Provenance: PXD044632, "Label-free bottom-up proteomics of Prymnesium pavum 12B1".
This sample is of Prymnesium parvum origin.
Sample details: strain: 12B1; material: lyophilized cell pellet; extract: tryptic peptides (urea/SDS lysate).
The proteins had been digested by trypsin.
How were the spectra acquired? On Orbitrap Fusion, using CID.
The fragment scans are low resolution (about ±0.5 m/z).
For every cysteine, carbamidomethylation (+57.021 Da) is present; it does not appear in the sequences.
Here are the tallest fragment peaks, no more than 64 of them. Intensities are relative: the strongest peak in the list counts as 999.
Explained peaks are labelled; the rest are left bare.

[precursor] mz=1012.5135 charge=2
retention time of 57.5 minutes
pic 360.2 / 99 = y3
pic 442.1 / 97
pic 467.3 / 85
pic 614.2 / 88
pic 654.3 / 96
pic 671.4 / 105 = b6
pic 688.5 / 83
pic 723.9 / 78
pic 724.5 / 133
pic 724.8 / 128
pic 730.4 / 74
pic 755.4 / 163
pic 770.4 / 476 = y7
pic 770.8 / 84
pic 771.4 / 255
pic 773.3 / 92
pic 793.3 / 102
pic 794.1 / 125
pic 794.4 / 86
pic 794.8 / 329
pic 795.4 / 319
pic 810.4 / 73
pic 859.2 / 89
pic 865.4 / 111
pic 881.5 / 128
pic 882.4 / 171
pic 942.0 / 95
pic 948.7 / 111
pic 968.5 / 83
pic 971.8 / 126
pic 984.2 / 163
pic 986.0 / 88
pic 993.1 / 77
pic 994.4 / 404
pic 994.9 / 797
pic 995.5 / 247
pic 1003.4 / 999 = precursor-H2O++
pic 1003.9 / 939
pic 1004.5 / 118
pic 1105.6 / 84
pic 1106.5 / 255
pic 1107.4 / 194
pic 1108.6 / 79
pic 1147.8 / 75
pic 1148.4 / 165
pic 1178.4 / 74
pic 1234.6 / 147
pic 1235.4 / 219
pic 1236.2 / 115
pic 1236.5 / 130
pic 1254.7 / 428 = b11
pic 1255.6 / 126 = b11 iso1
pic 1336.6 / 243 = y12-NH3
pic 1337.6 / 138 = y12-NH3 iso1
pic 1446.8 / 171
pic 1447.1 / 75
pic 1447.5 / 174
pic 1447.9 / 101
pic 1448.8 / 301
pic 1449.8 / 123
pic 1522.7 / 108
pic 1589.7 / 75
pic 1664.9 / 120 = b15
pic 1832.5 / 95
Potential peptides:
1. SHVFSIQSRPDAIPENAR - 60%